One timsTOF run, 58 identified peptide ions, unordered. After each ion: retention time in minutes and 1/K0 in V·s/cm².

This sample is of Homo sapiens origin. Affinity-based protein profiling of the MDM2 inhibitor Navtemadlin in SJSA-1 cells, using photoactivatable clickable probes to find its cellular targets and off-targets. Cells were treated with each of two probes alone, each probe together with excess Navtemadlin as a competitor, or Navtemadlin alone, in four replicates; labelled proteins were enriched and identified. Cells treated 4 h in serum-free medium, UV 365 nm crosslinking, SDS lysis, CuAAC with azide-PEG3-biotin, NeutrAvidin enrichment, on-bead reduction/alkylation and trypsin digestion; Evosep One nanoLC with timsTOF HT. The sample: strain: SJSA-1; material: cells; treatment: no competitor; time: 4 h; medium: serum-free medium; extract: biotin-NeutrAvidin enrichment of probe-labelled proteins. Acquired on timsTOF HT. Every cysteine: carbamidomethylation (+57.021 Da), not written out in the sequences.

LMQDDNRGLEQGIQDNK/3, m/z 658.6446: 7.4 min, 1/K0 0.883
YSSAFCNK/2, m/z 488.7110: 4.5 min, 1/K0 0.865
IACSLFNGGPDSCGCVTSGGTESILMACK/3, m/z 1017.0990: 16.3 min, 1/K0 1.197
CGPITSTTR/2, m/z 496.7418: 4.0 min, 1/K0 0.870
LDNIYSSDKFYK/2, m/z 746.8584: 9.3 min, 1/K0 1.075
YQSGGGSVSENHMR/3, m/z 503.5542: 3.3 min, 1/K0 0.867
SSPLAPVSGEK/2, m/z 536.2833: 6.6 min, 1/K0 0.900
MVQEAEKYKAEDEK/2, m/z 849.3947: 3.9 min, 1/K0 1.113
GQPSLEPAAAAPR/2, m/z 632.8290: 7.2 min, 1/K0 0.940
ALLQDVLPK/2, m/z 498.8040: 15.0 min, 1/K0 0.891
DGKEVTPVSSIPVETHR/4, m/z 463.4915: 8.3 min, 1/K0 0.858
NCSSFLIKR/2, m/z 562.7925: 7.5 min, 1/K0 0.951
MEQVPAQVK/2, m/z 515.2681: 5.6 min, 1/K0 0.907
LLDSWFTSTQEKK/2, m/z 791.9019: 13.2 min, 1/K0 1.136
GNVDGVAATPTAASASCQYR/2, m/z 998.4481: 7.6 min, 1/K0 1.176
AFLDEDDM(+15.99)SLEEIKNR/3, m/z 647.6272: 12.1 min, 1/K0 0.957
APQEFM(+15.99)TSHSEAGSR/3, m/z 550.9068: 3.9 min, 1/K0 0.869
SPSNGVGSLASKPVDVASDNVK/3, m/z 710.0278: 9.5 min, 1/K0 0.974
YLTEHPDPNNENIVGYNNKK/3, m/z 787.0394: 7.7 min, 1/K0 0.966
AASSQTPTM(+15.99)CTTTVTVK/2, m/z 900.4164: 5.6 min, 1/K0 1.120
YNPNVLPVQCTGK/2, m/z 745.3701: 9.4 min, 1/K0 1.017
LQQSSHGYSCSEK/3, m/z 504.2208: 2.7 min, 1/K0 0.861
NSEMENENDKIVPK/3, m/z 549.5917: 5.6 min, 1/K0 0.894
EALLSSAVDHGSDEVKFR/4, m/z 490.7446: 11.6 min, 1/K0 0.862
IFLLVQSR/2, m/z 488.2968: 14.7 min, 1/K0 0.892
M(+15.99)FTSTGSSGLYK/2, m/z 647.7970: 7.4 min, 1/K0 0.978
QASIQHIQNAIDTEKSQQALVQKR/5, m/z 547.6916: 9.5 min, 1/K0 0.915
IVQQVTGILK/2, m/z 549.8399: 10.3 min, 1/K0 0.900
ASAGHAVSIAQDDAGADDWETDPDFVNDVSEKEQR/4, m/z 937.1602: 13.5 min, 1/K0 1.022
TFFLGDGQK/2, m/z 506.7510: 10.2 min, 1/K0 0.861
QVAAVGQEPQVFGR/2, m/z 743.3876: 10.0 min, 1/K0 1.038
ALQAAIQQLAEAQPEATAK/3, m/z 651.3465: 14.6 min, 1/K0 0.957
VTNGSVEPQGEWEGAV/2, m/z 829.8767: 12.3 min, 1/K0 1.111
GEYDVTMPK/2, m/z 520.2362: 8.2 min, 1/K0 0.901
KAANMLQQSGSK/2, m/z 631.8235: 3.6 min, 1/K0 0.946
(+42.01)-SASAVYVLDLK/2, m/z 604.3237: 17.7 min, 1/K0 0.975
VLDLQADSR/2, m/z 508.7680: 7.8 min, 1/K0 0.892
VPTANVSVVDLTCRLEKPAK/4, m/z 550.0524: 13.8 min, 1/K0 0.875
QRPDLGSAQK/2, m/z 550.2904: 3.1 min, 1/K0 0.903
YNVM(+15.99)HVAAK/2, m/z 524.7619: 3.8 min, 1/K0 0.893
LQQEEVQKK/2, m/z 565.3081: 2.4 min, 1/K0 0.910
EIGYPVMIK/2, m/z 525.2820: 12.4 min, 1/K0 0.910
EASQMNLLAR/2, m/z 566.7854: 9.3 min, 1/K0 0.894
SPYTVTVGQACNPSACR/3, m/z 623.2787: 8.2 min, 1/K0 0.927
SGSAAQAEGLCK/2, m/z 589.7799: 4.0 min, 1/K0 0.919
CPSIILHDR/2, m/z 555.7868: 7.2 min, 1/K0 0.923
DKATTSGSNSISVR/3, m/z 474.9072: 4.0 min, 1/K0 0.867
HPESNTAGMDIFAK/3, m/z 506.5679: 9.4 min, 1/K0 0.857
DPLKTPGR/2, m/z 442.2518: 4.0 min, 1/K0 0.868
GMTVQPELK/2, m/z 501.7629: 8.0 min, 1/K0 0.893
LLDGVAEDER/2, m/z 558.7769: 7.9 min, 1/K0 0.926
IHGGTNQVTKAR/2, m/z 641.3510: 2.5 min, 1/K0 0.965
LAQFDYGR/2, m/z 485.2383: 8.2 min, 1/K0 0.897
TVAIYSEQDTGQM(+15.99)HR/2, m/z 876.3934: 5.7 min, 1/K0 1.148
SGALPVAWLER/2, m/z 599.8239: 16.6 min, 1/K0 0.924
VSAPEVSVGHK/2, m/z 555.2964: 5.4 min, 1/K0 0.930
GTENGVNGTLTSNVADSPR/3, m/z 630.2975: 7.9 min, 1/K0 0.951
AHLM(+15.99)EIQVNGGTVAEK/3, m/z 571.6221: 7.9 min, 1/K0 0.900